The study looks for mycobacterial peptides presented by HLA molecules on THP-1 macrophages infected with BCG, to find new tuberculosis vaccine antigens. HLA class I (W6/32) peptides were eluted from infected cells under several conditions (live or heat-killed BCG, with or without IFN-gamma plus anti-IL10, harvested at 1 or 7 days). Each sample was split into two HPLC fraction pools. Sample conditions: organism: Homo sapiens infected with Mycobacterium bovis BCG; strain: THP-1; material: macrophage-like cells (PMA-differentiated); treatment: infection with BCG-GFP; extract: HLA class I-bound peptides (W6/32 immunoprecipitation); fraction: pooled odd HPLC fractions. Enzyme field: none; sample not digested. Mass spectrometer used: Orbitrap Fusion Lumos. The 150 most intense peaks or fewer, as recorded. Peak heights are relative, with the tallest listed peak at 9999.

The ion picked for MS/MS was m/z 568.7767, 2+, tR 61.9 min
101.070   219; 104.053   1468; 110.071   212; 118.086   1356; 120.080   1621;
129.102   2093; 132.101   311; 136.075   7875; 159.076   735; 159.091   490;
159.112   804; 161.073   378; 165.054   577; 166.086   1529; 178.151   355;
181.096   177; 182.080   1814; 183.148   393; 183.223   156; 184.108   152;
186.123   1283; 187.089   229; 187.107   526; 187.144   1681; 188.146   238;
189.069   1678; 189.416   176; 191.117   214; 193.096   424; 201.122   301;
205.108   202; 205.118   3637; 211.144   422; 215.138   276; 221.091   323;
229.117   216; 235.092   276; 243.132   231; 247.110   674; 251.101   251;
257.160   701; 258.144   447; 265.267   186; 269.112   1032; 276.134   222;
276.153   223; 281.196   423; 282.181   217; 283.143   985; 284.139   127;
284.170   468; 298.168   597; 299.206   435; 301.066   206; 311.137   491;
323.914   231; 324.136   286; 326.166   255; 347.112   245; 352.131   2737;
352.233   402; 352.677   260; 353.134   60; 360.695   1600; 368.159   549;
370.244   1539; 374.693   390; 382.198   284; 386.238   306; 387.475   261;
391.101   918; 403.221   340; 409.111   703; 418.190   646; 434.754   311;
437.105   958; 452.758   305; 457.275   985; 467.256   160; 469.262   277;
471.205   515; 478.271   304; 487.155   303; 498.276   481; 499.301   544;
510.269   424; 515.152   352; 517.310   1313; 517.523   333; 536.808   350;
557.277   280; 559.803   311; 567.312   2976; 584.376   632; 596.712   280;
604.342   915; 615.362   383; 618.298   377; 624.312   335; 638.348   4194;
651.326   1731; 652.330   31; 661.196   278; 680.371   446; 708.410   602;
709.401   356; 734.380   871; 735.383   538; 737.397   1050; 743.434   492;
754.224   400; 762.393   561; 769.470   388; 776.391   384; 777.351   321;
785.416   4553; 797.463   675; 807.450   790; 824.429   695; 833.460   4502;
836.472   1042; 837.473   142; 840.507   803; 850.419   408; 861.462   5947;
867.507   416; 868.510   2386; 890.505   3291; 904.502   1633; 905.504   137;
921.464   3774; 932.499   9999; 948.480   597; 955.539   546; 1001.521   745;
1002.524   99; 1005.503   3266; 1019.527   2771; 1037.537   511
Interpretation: MGYFAGKLSY (99%)
Modifications: none; Theoretical neutral mass: 1135.5372 Da; Precursor error: +1.4 ppm; Source protein: OCIA domain-containing protein 1 (OCIAD1, Q9NX40); Observed mass: 1135.539 Da
Interpreted peaks: 104.053 immonium M, 120.080 immonium F, 136.075 immonium Y, 161.073 a2, 182.080 y1, 189.069 b2, 251.101 y2-H2O, 257.160 internal AGK, 269.112 y2, 276.134 internal FAG, 299.206 internal GKL, 324.136 a3, 352.131 b3, 353.134 b3 isotope, 368.159 internal GYF, 370.244 internal AGKL, 382.198 y3, 386.238 internal GKLS, 638.348 y6, 785.416 y7, 850.419 b8-H2O, 948.480 y8, 1005.503 y9